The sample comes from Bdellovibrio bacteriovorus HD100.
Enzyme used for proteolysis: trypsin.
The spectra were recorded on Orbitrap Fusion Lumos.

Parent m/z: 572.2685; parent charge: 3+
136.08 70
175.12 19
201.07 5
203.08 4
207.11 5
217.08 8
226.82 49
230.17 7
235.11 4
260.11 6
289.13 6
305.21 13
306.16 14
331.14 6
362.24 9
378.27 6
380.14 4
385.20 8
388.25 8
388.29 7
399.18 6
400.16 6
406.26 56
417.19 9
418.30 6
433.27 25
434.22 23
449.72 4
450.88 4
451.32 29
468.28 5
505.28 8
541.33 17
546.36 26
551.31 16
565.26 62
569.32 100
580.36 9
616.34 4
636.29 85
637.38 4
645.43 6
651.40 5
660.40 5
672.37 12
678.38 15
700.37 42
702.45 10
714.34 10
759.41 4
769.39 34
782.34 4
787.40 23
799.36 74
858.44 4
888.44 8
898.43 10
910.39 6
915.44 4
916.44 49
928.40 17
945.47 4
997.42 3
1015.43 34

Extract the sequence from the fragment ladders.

The precursor's neutral mass is 1713.784 Da, given m/z 572.2685 and charge 3+.

The y series is read from the C-terminus and starts from water plus a proton (19.018):
y1 175.12: +156.10 = R
y2 306.16: +131.04 = M
y3 434.22: +128.06 = Q
y4 565.26: +131.04 = M
y5 636.29: +71.03 = A
y6 799.36: +163.07 = Y
y7 928.40: +129.04 = E
y8 1015.43: +87.03 = S
Interval from the last y ion to the full peptide (MH+): 699.36 = a stretch of undetermined residues

b series | from N-terminus | start H+ (1.007):
b1 406.26: +405.25 = T with the terminal +304.21
b2 569.32: +163.06 = Y
b3 700.37: +131.05 = M
b4 787.40: +87.03 = S
b5 916.44: +129.04 = E

Record: peptide (tmtpro)-TYMSEYAMQMR, matched; mass 1713.785 Da, calculated.

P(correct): 99%
Identified fragments:
  136.08 Y immonium
  175.12 y1+
  203.08 AM internal
  207.11 YA-CO internal
  217.08 SE internal
  235.11 YA internal
  260.11 MQ internal
  289.13 y2-NH3+
  305.21 cleaved tag
  306.16 y2+
  331.14 AMQ internal
  378.27 a1+
  380.14 SEY internal
  406.26 b1+
  417.19 y3-NH3+
  434.22 y3+
  541.33 a2+
  551.31 b2-H2O+
  565.26 y4+
  569.32 b2+
  636.29 y5+
  672.37 a3+
  700.37 b3+
  759.41 a4+
  769.39 b4-H2O+
  782.34 y6-NH3+
  787.40 b4+
  799.36 y6+
  888.44 a5+
  898.43 b5-H2O+
  910.39 y7-H2O+
  916.44 b5+
  928.40 y7+
  997.42 y8-H2O+
  1015.43 y8+